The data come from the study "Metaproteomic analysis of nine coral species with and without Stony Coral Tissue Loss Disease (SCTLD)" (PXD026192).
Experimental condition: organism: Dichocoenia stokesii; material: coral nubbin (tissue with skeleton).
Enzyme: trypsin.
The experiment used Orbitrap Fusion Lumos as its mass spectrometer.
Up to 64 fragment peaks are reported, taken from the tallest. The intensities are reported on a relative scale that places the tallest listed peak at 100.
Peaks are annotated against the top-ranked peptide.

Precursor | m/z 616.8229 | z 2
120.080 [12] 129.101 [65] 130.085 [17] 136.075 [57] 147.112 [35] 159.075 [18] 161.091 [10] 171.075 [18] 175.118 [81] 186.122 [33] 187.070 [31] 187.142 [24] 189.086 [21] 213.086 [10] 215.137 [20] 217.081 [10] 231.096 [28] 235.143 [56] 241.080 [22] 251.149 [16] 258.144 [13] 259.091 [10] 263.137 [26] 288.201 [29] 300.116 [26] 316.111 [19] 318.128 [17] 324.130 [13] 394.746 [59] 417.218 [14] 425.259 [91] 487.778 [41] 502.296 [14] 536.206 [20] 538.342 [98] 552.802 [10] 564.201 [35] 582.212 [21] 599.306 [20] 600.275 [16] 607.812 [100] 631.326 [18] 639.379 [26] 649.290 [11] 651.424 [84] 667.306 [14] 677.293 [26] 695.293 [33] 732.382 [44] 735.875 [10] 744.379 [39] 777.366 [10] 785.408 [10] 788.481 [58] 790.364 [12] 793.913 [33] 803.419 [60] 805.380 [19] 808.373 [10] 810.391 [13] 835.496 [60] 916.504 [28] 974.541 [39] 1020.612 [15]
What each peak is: y1 175.12; y2 288.20; y3 425.26; y4 538.34; y5 651.42; y6 788.48; y6 2+ 394.75; y8 974.54; y8 2+ 487.78; b2 259.09; b3 316.11; b5 582.21; b6 695.29; b7 808.37; b2-H2O 241.08; b5-H2O 564.20; b7-H2O 790.36; a2 231.10; precursor-H2O 2+ 607.81; int. EG-CO 159.08; int. EG 187.07; int. HL 251.15; int. GEH 324.13
ID: EEGEHLIHLR
Confidence in the match: secure
Modified residues: none; Theoretical neutral mass: 1231.6309 Da; Error: +0.3 ppm; Cleavages seen: 8 of 9; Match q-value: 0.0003